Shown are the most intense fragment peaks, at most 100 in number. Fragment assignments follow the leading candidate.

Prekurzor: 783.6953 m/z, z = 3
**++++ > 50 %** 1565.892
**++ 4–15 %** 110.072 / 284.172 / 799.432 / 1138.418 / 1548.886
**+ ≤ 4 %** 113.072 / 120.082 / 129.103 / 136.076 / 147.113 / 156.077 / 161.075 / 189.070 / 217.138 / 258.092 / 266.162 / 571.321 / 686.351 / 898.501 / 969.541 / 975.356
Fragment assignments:
m/z 147.11: y1+
m/z 284.17: y2+
m/z 571.32: y5+
m/z 686.35: y6+
m/z 799.43: y7+
m/z 898.50: y8+
m/z 969.54: y9+
m/z 189.07: b2+
m/z 975.36: b9+
m/z 1138.42: b10+
m/z 129.10: y1-H2O+
m/z 266.16: y2-H2O+
m/z 258.09: b3-H2O+
m/z 161.08: a2+
m/z 110.07: immonium H
m/z 136.08: immonium Y
Proposed sequence: GMSVTC(+57.02)TSEYIEAVIDTSVHK plus a sodium ion in place of a proton (+21.982 Da), site not determined
Probability: 90%
Could also be: none close
Protein: ZP domain-containing protein (A0A913X4J0) | Organism: Exaiptasia diaphana

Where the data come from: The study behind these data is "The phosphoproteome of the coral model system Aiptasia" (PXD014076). Sample: Exaiptasia diaphana. Phosphoproteomics of the sea anemone Aiptasia comparing aposymbiotic (symbiont-free) and symbiotic anemones. Urea lysis, FASP trypsin/Lys-C digestion, high pH reversed-phase fractionation, TiO2 phosphopeptide enrichment, nanoLC on C18 with Q Exactive HF (DDA) or Orbitrap Fusion Lumos (DIA). Digested with trypsin. Note that fragments of known charge are reported as if singly charged.